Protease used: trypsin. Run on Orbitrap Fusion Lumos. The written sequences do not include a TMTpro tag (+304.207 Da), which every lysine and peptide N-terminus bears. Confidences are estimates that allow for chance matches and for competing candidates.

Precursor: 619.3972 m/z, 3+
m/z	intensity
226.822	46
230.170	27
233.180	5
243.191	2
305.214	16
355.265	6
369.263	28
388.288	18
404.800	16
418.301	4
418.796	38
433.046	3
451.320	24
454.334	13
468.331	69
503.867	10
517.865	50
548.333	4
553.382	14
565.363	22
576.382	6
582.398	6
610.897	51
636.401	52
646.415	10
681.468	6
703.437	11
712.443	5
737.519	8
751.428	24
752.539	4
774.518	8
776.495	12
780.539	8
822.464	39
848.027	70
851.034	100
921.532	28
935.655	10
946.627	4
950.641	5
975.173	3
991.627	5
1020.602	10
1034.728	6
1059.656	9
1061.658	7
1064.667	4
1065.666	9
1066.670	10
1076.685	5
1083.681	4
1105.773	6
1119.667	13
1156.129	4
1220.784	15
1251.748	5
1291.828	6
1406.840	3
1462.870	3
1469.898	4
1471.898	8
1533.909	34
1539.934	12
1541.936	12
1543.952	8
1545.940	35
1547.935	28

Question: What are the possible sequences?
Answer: KVVVADANK, secure

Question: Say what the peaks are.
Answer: {"468.331": "b(3)^2", "636.401": "y(3)", "610.897": "b(6)^2", "517.865": "b(4)^2", "822.464": "y(5)", "418.796": "b(2)^2", "921.532": "y(6)", "369.263": "b(1)^2", "451.320": "y(1)", "751.428": "y(4)", "565.363": "y(2)", "305.214": "cleaved tag", "1220.784": "b(6)", "553.382": "b(5)^2", "1119.667": "y(8)", "703.437": "b(8)^2", "1020.602": "y(7)", "935.655": "b(3)", "646.415": "b(7)^2", "737.519": "b(1)", "1034.728": "b(4)", "1291.828": "b(7)", "548.333": "y(2)-NH3"}